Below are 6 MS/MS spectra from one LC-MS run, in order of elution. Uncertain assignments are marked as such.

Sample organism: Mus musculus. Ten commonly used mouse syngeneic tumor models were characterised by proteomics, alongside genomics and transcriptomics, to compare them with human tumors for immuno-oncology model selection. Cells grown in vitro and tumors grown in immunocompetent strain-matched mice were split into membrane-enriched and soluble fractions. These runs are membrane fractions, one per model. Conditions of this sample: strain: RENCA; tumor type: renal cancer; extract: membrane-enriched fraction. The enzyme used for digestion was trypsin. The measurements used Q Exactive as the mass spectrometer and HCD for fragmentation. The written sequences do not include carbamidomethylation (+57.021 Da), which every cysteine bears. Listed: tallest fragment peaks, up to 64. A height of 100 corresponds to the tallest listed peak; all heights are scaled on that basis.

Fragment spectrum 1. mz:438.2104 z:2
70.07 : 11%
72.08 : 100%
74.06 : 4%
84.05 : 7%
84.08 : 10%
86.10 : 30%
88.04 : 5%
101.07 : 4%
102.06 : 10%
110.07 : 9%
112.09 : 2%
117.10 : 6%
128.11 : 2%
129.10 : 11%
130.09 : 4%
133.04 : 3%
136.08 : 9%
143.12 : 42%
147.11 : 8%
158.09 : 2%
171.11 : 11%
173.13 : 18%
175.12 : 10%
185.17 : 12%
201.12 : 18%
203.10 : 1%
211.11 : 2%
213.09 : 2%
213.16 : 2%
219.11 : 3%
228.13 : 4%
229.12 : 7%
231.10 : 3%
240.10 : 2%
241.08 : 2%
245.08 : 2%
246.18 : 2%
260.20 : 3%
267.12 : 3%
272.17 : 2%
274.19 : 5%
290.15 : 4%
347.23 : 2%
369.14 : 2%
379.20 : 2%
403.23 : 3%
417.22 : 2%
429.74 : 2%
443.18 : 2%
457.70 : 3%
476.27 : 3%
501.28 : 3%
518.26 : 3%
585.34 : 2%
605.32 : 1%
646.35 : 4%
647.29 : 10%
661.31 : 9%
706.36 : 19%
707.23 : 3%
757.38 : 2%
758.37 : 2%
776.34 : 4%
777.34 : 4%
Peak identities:
175.12	y1 +R
274.19	y2 +V
403.23	y3 +E
518.26	y4 +D
776.34	y6 +EE
229.12	b2 +VE
158.09	y1-NH3
211.11	b2-H2O
201.12	a2
72.08	imm V
84.05	imm E-H2O
88.04	imm D
102.06	imm E
112.09	imm R-NH3
Proposed peptide: VEEDEVR
Confidence: near certain

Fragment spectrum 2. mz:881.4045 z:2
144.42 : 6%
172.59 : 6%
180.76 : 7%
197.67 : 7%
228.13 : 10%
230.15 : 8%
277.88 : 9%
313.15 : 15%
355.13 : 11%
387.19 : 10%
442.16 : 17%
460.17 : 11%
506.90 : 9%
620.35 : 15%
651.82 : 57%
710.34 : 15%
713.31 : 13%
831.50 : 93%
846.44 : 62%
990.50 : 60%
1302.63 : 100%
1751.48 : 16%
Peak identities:
620.35	y5
846.44	y7 +PE
990.50	y9 +GS
1302.63	y12 +PSQ
651.82	y12++
460.17	b5
355.13	b4-H2O
442.16	b5-H2O
313.15	internal PSQ
Proposed peptide: EDAGSPSQGSPETMQLK
Confidence: very likely

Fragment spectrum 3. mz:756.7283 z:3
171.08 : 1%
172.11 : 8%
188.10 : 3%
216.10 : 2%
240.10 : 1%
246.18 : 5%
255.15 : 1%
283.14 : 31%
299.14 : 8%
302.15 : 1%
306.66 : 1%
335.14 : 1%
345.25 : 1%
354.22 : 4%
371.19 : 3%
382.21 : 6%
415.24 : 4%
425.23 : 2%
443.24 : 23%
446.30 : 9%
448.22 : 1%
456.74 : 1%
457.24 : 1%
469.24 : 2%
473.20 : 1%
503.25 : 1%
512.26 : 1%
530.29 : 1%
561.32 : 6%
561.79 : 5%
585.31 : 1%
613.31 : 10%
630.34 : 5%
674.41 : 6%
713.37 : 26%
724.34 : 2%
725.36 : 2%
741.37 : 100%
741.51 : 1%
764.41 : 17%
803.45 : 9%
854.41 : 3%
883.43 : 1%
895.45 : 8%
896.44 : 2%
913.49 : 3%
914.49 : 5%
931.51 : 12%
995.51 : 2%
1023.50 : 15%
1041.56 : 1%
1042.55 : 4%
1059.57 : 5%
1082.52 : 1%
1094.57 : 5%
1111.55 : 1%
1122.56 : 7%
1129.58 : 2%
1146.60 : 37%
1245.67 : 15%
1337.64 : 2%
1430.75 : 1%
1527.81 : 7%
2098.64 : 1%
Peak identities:
1059.57	y10
530.29	y10++
1146.60	y11 +S
283.14	b3 +GQP
1122.56	b10
561.79	b10++
1041.56	y10-H2O
1042.55	y10-NH3
1129.58	y11-NH3
931.51	b8-NH3
995.51	b19-NH3++
255.15	a3
Proposed peptide: GQPRQRPQSSSDSPSALRASR
Confidence: toss-up

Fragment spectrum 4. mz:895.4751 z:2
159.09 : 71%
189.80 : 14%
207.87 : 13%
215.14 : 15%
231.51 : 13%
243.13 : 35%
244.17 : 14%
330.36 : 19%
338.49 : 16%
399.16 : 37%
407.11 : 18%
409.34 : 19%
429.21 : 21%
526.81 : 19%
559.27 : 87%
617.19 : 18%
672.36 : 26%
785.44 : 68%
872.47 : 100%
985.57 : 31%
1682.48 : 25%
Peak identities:
872.47	y7
985.57	y8 +L
243.13	b2 +EI
215.14	a2
Proposed peptide: EISSMEKLHHPNIVR
Confidence: toss-up

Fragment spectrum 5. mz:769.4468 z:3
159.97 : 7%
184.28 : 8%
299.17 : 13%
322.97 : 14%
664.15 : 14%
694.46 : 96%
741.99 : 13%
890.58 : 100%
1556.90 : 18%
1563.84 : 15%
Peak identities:
694.46	y6
890.58	y8 +PV
299.17	b3 +NLA
Proposed peptide: NLAVEQLTLSAEFPVPLPVLR
Confidence: toss-up

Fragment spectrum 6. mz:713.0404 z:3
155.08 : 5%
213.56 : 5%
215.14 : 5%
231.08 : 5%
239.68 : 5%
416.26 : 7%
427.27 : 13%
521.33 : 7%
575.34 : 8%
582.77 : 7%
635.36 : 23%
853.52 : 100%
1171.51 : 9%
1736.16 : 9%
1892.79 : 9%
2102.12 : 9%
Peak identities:
416.26	y4
853.52	y9
427.27	y9++
1171.51	b9
215.14	a2
155.08	internal PG
Proposed peptide: ELFEEFDNFLPGAVIGIAR
Confidence: toss-up